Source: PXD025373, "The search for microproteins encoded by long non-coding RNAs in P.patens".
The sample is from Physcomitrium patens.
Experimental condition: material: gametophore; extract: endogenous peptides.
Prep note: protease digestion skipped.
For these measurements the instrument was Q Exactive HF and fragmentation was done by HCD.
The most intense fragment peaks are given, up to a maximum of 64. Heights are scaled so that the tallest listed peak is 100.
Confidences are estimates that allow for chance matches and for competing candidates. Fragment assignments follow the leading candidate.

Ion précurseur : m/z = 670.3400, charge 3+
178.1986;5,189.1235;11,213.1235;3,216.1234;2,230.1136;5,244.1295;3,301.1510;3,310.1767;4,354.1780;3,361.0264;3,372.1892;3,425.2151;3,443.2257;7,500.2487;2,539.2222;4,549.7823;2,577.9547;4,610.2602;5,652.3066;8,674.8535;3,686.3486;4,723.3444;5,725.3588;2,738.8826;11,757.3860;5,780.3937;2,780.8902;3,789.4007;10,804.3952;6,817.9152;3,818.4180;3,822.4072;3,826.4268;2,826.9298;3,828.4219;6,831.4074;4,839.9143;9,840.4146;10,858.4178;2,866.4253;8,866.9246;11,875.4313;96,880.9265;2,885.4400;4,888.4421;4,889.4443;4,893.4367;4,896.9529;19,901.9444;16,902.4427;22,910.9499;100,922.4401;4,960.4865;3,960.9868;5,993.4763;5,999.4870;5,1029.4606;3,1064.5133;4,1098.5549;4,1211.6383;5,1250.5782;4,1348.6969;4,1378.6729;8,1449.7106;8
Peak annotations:
| m/z | ion |
|---|---|
| 189.12 | y2 |
| 230.11 | TQ internal |
| 244.13 | b3 |
| 301.15 | ATQ internal |
| 354.18 | b4-H2O |
| 372.19 | b4 |
| 425.22 | b5-H2O |
| 443.23 | b5 |
| 500.25 | b11^2 |
| 549.78 | b12^2 |
| 674.85 | b14^2 |
| 686.35 | b7 |
| 738.88 | b15^2 |
| 757.39 | b8 |
| 780.39 | b16-H2O^2 |
| 780.89 | b16-NH3^2 |
| 789.40 | b16^2 |
| 817.92 | b17^2 |
| 818.42 | b17^2+i |
| 828.42 | b9 |
| 866.43 | b18-H2O^2 |
| 866.92 | b18-NH3^2 |
| 875.43 | b18^2 |
| 885.44 | b10 |
| 901.94 | b19-H2O^2 |
| 902.44 | b19-NH3^2 |
| 910.95 | b19^2 |
| 960.49 | b20^2 |
| 960.99 | b20^2+i |
| 999.49 | b11 |
| 1098.55 | b12 |
| 1211.64 | b13 |
| 1348.70 | b14 |
Proposed sequence: AATQAKDAAGNVLHQTGDAVA
Probability correct: 99%
Modifications: none; Chemical formula: C83H137N27O31; Calculated mass: 2007.9974 Da; Precursor mass error: +0.4 ppm; Bond coverage: 17 of 20; Protein match: Uncharacterized protein (LOC112289949, A9SU24); Location: 174-194